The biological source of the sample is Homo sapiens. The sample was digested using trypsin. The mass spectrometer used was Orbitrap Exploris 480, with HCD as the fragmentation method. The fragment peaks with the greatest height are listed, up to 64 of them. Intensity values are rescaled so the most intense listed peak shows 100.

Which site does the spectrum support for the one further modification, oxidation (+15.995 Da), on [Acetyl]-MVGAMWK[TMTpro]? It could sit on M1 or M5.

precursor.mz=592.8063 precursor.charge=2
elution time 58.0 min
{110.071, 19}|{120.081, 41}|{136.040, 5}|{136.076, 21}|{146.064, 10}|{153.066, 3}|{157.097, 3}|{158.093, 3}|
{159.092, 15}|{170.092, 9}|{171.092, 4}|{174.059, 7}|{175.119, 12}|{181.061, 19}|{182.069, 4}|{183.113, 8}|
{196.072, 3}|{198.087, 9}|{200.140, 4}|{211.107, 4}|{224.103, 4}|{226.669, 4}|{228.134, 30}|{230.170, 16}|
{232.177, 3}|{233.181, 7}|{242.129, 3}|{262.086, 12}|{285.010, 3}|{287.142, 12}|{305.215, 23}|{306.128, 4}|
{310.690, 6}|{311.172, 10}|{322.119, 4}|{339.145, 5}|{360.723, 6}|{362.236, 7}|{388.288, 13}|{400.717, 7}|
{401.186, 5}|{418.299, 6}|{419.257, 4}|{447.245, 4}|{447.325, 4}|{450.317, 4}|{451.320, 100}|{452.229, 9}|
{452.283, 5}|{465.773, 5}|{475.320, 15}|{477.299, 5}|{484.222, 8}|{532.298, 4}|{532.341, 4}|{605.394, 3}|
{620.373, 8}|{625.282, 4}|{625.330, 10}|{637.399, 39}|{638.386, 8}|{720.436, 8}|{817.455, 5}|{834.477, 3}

The modification is assigned to M5: [Acetyl]-MVGAM[Oxidation]WK[TMTpro]. Ion(s) b1 at 174.059 and b4 at 401.186: match for M5, no match for M1.

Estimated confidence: almost certain
Annotated peaks: a1 146.064 | imm. W 159.092 | b1 174.059 | VGA internal 228.134 | cleaved tag 305.215 | b4 401.186 | y1 451.320 | b5-CH4SO 484.222 | y2-NH3 620.373 | y2 637.399 | y3-CH4SO 720.436